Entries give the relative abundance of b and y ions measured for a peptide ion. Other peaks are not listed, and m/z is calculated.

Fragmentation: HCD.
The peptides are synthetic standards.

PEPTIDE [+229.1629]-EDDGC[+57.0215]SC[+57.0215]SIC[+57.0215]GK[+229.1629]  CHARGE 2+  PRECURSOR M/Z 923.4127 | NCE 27
m/z 359.213, Int. 18 b1
m/z 376.276, Int. 7 y1
m/z 433.297, Int. 18 y2
m/z 474.240, Int. 42 b2
m/z 589.267, Int. 100 b3
m/z 593.328, Int. 27 y3
m/z 646.288, Int. 2 b4
m/z 706.412, Int. 6 y4
m/z 793.444, Int. 8 y5
m/z 806.319, Int. 6 b5
m/z 893.351, Int. 4 b6
m/z 953.475, Int. 7 y6
m/z 1040.507, Int. 9 y7
m/z 1053.381, Int. 3 b7
m/z 1140.413, Int. 5 b8
m/z 1200.537, Int. 2 y8
m/z 1253.498, Int. 8 b9
m/z 1257.559, Int. 43 y9
m/z 1372.586, Int. 13 y10
m/z 1413.528, Int. 4 b10
m/z 1487.613, Int. 6 y11

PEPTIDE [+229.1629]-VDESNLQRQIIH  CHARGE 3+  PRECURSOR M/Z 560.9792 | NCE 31
m/z 156.077, Int. 100 y1
m/z 269.161, Int. 11 y2
m/z 444.266, Int. 7 b2
m/z 554.815, Int. 4 y9^2
m/z 573.308, Int. 7 b3
m/z 586.317, Int. 7 b8^2
m/z 650.346, Int. 30 b9^2
m/z 706.888, Int. 78 b10^2
m/z 763.430, Int. 89 b11^2
m/z 774.383, Int. 7 b5

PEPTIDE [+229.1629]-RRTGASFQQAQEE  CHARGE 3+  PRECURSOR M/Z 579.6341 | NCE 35
m/z 148.060, Int. 33 y1
m/z 277.103, Int. 6 y2
m/z 405.162, Int. 3 y3
m/z 429.759, Int. 1 b6^2
m/z 503.293, Int. 11 b7^2
m/z 567.323, Int. 62 b8^2
m/z 631.352, Int. 100 b9^2
m/z 666.870, Int. 85 b10^2
m/z 730.900, Int. 63 b11^2
m/z 795.421, Int. 16 b12^2

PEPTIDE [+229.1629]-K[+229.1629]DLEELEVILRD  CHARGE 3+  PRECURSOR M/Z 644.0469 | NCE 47
m/z 134.045, Int. 1 y1
m/z 290.146, Int. 11 y2
m/z 294.218, Int. 7 b1^2
m/z 351.731, Int. 100 b2^2
m/z 403.230, Int. 11 y3
m/z 408.273, Int. 13 b3^2
m/z 472.794, Int. 46 b4^2
m/z 516.314, Int. 10 y4
m/z 537.316, Int. 98 b5^2
m/z 587.428, Int. 6 b1
m/z 593.858, Int. 42 b6^2
m/z 615.382, Int. 19 y5
m/z 658.379, Int. 57 b7^2
m/z 702.455, Int. 11 b2
m/z 707.913, Int. 3 b8^2
m/z 744.425, Int. 9 y6
m/z 857.509, Int. 11 y7
m/z 944.582, Int. 4 b4
m/z 986.552, Int. 7 y8
m/z 1073.624, Int. 7 b5
m/z 1115.594, Int. 4 y9
m/z 1186.708, Int. 3 b6
m/z 1228.678, Int. 10 y10
m/z 1315.751, Int. 3 b7
m/z 1343.705, Int. 2 y11

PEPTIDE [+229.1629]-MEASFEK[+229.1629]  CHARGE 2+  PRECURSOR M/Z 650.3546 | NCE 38
m/z 361.211, Int. 17 b1
m/z 376.276, Int. 100 y1
m/z 490.253, Int. 34 b2
m/z 505.318, Int. 24 y2
m/z 561.290, Int. 22 b3
m/z 648.322, Int. 13 b4
m/z 652.387, Int. 8 y3
m/z 739.419, Int. 12 y4
m/z 795.391, Int. 9 b5
m/z 810.456, Int. 12 y5
m/z 924.433, Int. 13 b6
m/z 939.498, Int. 13 y6

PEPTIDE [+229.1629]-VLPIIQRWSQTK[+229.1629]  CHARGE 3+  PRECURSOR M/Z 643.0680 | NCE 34
m/z 329.239, Int. 62 b1
m/z 376.276, Int. 19 y1
m/z 442.323, Int. 66 b2
m/z 477.323, Int. 18 y2
m/z 517.801, Int. 3 y6^2
m/z 525.355, Int. 31 b7^2
m/z 539.375, Int. 2 b3
m/z 581.830, Int. 3 y7^2
m/z 605.382, Int. 13 y3
m/z 618.395, Int. 6 b8^2
m/z 638.372, Int. 11 y8^2
m/z 652.460, Int. 28 b4
m/z 661.911, Int. 5 b9^2
m/z 692.414, Int. 26 y4
m/z 694.914, Int. 6 y9^2
m/z 725.940, Int. 4 b10^2
m/z 743.441, Int. 100 y10^2
m/z 765.544, Int. 16 b5
m/z 776.464, Int. 5 b11^2
m/z 799.983, Int. 62 y11^2
m/z 878.493, Int. 21 y5
m/z 893.602, Int. 4 b6

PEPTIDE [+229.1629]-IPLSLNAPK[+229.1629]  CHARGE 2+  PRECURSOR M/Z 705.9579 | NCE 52
m/z 343.254, Int. 78 b1
m/z 376.276, Int. 48 y1
m/z 440.307, Int. 8 b2
m/z 473.328, Int. 100 y2
m/z 544.366, Int. 12 y3
m/z 553.391, Int. 6 b3
m/z 640.423, Int. 7 b4
m/z 658.409, Int. 5 y4
m/z 753.507, Int. 1 b5
m/z 771.493, Int. 1 y5
m/z 858.525, Int. 2 y6
m/z 867.550, Int. 2 b6

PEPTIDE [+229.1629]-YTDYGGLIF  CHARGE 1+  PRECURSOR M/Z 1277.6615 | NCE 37
m/z 393.234, Int. 27 b1
m/z 494.281, Int. 13 b2
m/z 609.308, Int. 100 b3
m/z 772.371, Int. 15 b4
m/z 829.393, Int. 25 b5
m/z 885.435, Int. 1 y8
m/z 886.414, Int. 56 b6
m/z 999.498, Int. 16 b7
m/z 1112.583, Int. 3 b8

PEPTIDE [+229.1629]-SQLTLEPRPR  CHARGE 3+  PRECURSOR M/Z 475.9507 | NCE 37
m/z 175.119, Int. 9 y1
m/z 214.640, Int. 1 y3^2
m/z 263.166, Int. 100 y4^2
m/z 272.172, Int. 15 y2
m/z 317.202, Int. 5 b1
m/z 327.688, Int. 1 y5^2
m/z 384.230, Int. 1 y6^2
m/z 434.754, Int. 3 y7^2
m/z 445.261, Int. 32 b2
m/z 525.326, Int. 19 y4
m/z 555.325, Int. 3 y9^2
m/z 558.345, Int. 22 b3
m/z 577.840, Int. 2 b8^2
m/z 654.368, Int. 4 y5
m/z 659.393, Int. 27 b4
m/z 767.452, Int. 4 y6
m/z 772.477, Int. 12 b5
m/z 868.500, Int. 4 y7
m/z 901.519, Int. 15 b6
m/z 981.584, Int. 2 y8

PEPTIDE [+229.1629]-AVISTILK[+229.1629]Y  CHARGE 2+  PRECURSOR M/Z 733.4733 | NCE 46
m/z 301.207, Int. 100 b1
m/z 400.276, Int. 80 b2
m/z 513.360, Int. 38 b3
m/z 539.339, Int. 24 y2
m/z 583.373, Int. 2 y8^2
m/z 600.392, Int. 34 b4
m/z 652.423, Int. 16 y3
m/z 701.440, Int. 32 b5
m/z 765.507, Int. 6 y4
m/z 814.524, Int. 10 b6
m/z 866.555, Int. 4 y5
m/z 927.608, Int. 4 b7
m/z 953.587, Int. 7 y6
m/z 1066.671, Int. 3 y7
m/z 1165.739, Int. 1 y8

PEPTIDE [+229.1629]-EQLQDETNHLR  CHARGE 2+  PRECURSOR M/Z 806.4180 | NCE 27
m/z 175.119, Int. 44 y1
m/z 288.203, Int. 8 y2
m/z 359.213, Int. 39 b1
m/z 425.262, Int. 10 y3
m/z 487.271, Int. 31 b2
m/z 539.305, Int. 5 y4
m/z 600.355, Int. 20 b3
m/z 640.353, Int. 30 y5
m/z 662.820, Int. 20 b9^2
m/z 719.362, Int. 16 b10^2
m/z 769.395, Int. 100 y6
m/z 843.441, Int. 92 b5
m/z 884.422, Int. 11 y7
m/z 972.484, Int. 20 b6
m/z 1012.481, Int. 20 y8
m/z 1073.531, Int. 5 b7
m/z 1125.565, Int. 15 y9
m/z 1187.574, Int. 11 b8
m/z 1253.623, Int. 18 y10
m/z 1324.633, Int. 8 b9
m/z 1437.717, Int. 13 b10

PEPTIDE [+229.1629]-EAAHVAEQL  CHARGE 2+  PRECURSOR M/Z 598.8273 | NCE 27
m/z 260.160, Int. 19 y2
m/z 319.677, Int. 30 b4^2
m/z 359.213, Int. 1 b1
m/z 369.211, Int. 26 b5^2
m/z 389.203, Int. 6 y3
m/z 404.729, Int. 32 b6^2
m/z 430.250, Int. 2 b2
m/z 460.240, Int. 7 y4
m/z 469.251, Int. 72 b7^2
m/z 501.287, Int. 9 b3
m/z 533.280, Int. 100 b8^2
m/z 559.309, Int. 3 y5
m/z 638.346, Int. 22 b4
m/z 696.367, Int. 1 y6
m/z 737.414, Int. 18 b5
m/z 808.451, Int. 12 b6
m/z 937.494, Int. 11 b7

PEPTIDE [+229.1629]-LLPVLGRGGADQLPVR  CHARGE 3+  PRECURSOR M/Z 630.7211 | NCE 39
m/z 175.119, Int. 52 y1
m/z 274.187, Int. 1 y2
m/z 343.254, Int. 43 b1
m/z 371.240, Int. 20 y3
m/z 456.338, Int. 59 b2
m/z 484.324, Int. 7 y4
m/z 489.837, Int. 13 b7^2
m/z 518.347, Int. 1 b8^2
m/z 534.799, Int. 2 y10^2
m/z 553.391, Int. 3 b3
m/z 563.310, Int. 3 y11^2
m/z 582.377, Int. 2 b10^2
m/z 612.383, Int. 69 y5
m/z 619.852, Int. 3 y12^2
m/z 639.890, Int. 100 b11^2
m/z 652.460, Int. 33 b4
m/z 669.386, Int. 2 y13^2
m/z 703.919, Int. 43 b12^2
m/z 717.912, Int. 31 y14^2
m/z 727.410, Int. 6 y6
m/z 760.462, Int. 26 b13^2
m/z 765.544, Int. 6 b5
m/z 774.454, Int. 16 y15^2
m/z 798.447, Int. 2 y7
m/z 808.988, Int. 5 b14^2
m/z 822.565, Int. 3 b6
m/z 855.468, Int. 4 y8
m/z 858.522, Int. 7 b15^2
m/z 912.490, Int. 18 y9